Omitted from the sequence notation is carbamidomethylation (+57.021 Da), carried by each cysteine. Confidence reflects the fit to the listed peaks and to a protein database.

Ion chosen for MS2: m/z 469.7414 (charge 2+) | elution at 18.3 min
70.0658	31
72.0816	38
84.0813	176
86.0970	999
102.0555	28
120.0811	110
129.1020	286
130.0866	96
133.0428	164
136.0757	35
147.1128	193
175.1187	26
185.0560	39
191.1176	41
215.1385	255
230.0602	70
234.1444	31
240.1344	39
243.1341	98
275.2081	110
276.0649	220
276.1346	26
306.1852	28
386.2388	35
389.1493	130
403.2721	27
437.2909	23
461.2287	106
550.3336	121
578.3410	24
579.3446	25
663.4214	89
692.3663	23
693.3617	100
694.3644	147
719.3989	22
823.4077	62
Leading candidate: CDLFQKK
Assignment confidence: high
Next best: none
PTMs: only the fixed ones | Share of listed intensity explained: 70% | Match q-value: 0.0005 | Taxon: Homo sapiens | Measured neutral mass: 937.468 Da
Annotation:
- 147.11: y1
- 275.21: y2
- 550.33: y4
- 663.42: y5
- 276.06: b2
- 389.15: b3
- 129.10: y1-H2O
- 130.09: y1-NH3
- 386.24: y3-NH3
- 133.04: a1
- 461.23: precursor-NH3++
- 276.13: internal-FQ
- 84.08: imm. K-NH3
- 86.10: imm. L/I
- 120.08: imm. F

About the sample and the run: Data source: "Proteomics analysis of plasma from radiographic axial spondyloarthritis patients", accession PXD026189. The biological source of the sample is Homo sapiens. Sample conditions: material: depleted plasma; treatment: adalimumab; clinical group: axial spondyloarthritis, responder. The peptides result from digestion with trypsin. Recorded on Q Exactive HF.